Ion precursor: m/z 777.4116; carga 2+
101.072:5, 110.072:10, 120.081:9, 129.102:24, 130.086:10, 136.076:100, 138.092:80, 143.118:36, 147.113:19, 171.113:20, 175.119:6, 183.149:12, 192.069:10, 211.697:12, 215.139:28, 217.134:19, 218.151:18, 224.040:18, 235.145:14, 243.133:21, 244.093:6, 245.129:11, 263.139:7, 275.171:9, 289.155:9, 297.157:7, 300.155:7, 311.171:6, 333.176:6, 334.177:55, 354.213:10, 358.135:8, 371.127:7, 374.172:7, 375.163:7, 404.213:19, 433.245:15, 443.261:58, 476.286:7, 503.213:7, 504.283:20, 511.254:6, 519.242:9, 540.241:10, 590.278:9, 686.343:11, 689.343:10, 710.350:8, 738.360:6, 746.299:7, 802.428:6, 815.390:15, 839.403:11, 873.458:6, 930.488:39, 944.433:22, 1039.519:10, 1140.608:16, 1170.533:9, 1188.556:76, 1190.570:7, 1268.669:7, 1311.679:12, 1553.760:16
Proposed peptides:
- IEGGGPIGAIVADAN(deam)AK | 0.99
Theoretical neutral mass: 1552.8097 Da
Matched intensity: 25%
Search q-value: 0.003
Protein: 33 kDa chaperonin (hslO, P37565)
Location: 66-82
Observed mass: 1552.809 Da
Peak assignments:
mz,ion
129.102,y1-H2O
130.086,y1-NH3
147.113,y1
215.139,a2
218.151,y2
243.133,b2
244.093,internal-EGG
300.155,b3
333.176,y3
404.213,y4
511.254,b6
519.242,y5
590.278,y6
689.343,y7
802.428,y8
873.458,y9
930.488,y10
1140.608,y12
1311.679,y15

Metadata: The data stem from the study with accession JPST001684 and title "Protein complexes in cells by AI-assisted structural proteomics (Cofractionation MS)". Sample source (organism): Bacillus subtilis subsp. subtilis str. 168. Sample details: strain: 168. Digestion: trypsin. Source instrument: Q Exactive.